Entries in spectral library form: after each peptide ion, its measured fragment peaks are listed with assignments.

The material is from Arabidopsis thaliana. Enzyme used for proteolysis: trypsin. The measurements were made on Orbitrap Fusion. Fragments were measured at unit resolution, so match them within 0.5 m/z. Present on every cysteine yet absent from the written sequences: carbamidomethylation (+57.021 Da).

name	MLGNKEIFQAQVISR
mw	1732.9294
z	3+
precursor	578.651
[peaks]
- 120.24:18 (Imm-F)
- 129.15:42
- 130.08:20
- 155.08:13
- 159.03:28
- 172.13:29
- 175.05:32 (y1)
- 183.12:18
- 199.14:14
- 200.17:17
- 201.12:18
- 217.15:100 (a2)
- 218.19:19
- 242.15:18
- 245.13:43 (b2)
- 262.17:28 (y2)
- 300.17:19
- 301.11:16
- 375.27:39 (y3)
- 393.32:13
- 417.32:21
- 428.90:15
- 442.61:22
- 446.99:15
- 449.17:35
- 449.80:33
- 463.77:17
- 474.34:42 (y4)
- 475.29:23
- 500.03:13
- 504.81:17
- 525.39:13
- 530.47:14
- 542.37:26
- 547.93:15
- 557.48:13
- 569.89:21
- 570.90:14
- 585.41:14
- 602.38:46 (y5)
- 603.35:20 (y5 M+1)
- 653.47:27
- 654.48:16
- 656.33:15 (b6-NH3 or y6-NH3)
- 673.42:61 (y6)
- 674.35:65
- 706.39:14
- 737.25:14
- 745.54:13 (y13(2+))
- 746.44:15
- 765.86:14
- 786.39:21 (b7)
- 787.45:19
- 800.47:15
- 801.50:38 (y7)
- 802.50:30
- 833.43:27
- 834.55:16
- 884.57:29
- 897.47:17
- 933.59:19 (b8)
- 948.57:39 (y8)
- 1061.60:30 (y9 or b9)
- 1190.72:15 (y10)
//
Confidence: 0.99

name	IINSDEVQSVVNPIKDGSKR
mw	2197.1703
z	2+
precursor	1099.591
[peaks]
- 175.18:31 (y1)
- 199.21:25 (a2)
- 227.11:17 (b2)
- 317.07:16
- 341.26:17 (b3)
- 446.32:25
- 447.31:76 (y4)
- 448.30:18 (y4 M+1)
- 525.30:15 (b5-H2O)
- 545.21:25 (y5-NH3)
- 559.25:21
- 562.31:42 (y5)
- 658.31:15
- 672.32:33 (b6)
- 690.43:26 (y6)
- 715.01:17
- 754.39:16 (b7-NH3)
- 755.58:17
- 764.15:17 (y14(2+))
- 771.40:30 (b7)
- 776.52:21
- 777.57:19
- 786.44:17 (y7-NH3)
- 811.35:21
- 819.80:17
- 828.84:49 (y15(2+))
- 829.55:16
- 859.46:16
- 872.39:17
- 882.48:20 (b8-NH3)
- 884.52:17
- 885.66:20
- 886.43:15
- 900.56:100 (y8)
- 901.53:64 (y8 M+1)
- 929.56:22 (y17(2+))
- 935.27:15
- 968.53:14 (b9-H2O)
- 969.51:14 (b9-NH3)
- 978.04:20
- 986.75:70 (y18(2+))
- 1001.49:15
- 1002.35:17
- 1014.59:52 (y9)
- 1015.64:50
- 1019.00:14
- 1021.65:15
- 1025.75:16
- 1043.70:16
- 1049.33:14
- 1081.98:15
- 1082.71:22
- 1090.88:27 (precursor-H2O(2+))
- 1091.59:81
- 1113.65:57 (y10)
- 1114.67:49 (y10 M+1)
- 1212.63:24 (y11)
- 1213.84:26
- 1299.69:52 (y12)
- 1300.80:55
- 1427.85:27 (y13)
- 1428.88:27 (y13 M+1)
- 1526.79:15 (y14)
- 1527.74:21
//
Confidence: 0.99